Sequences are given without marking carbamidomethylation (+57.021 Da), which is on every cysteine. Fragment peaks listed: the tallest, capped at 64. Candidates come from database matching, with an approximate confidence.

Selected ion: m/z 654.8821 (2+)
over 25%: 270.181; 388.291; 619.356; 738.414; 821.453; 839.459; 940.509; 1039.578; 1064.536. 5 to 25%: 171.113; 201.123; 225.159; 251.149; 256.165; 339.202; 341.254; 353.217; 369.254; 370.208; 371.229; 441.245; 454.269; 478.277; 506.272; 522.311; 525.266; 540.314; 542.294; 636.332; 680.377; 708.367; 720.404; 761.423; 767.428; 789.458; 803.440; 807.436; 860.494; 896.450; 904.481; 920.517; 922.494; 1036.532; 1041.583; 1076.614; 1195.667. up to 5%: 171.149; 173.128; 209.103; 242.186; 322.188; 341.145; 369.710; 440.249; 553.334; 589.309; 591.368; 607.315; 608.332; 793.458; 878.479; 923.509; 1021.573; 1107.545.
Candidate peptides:
* IGVVTTPTVAHLT | 99%
Mods: none | Elemental formula: C59H101N15O18 | Share of listed intensity explained: 68% | Cleavages seen: 10 of 12 | Source protein: Phosphoglucosamine mutase (glmM, A0A857A631) | Residues: 78-90 | Protein's organism: Schaalia odontolytica | Measured neutral mass: 1307.750 Da | Specificity: one end was not made by the enzyme
Ion assignments: [(171.113, "b2"), (173.128, "int. VT-CO"), (201.123, "int. VT"), (209.103, "int. AH"), (242.186, "a3"), (251.149, "int. HL"), (256.165, "int. GVV"), (270.181, "b3"), (322.188, "int. AHL"), (341.254, "a4"), (369.254, "b4"), (369.710, "y7++"), (370.208, "y3"), (441.245, "y4"), (506.272, "int. PTVAH"), (540.314, "y5"), (553.334, "b6-H2O"), (619.356, "int. PTVAHL"), (720.404, "y7-H2O"), (738.414, "y7"), (821.453, "y8-H2O"), (839.459, "y8"), (922.494, "y9-H2O"), (940.509, "y9"), (1021.573, "y10-H2O"), (1039.578, "y10"), (1076.614, "b11"), (1195.667, "y12")]

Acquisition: The sample was prepared from Schaalia odontolytica. The sample: material: cell wall; medium: brain heart infusion (BHI) broth; time: 24 h growth; extract: mutanolysin-released cell wall proteins. Enzyme: trypsin. Spectrometer: Orbitrap Fusion.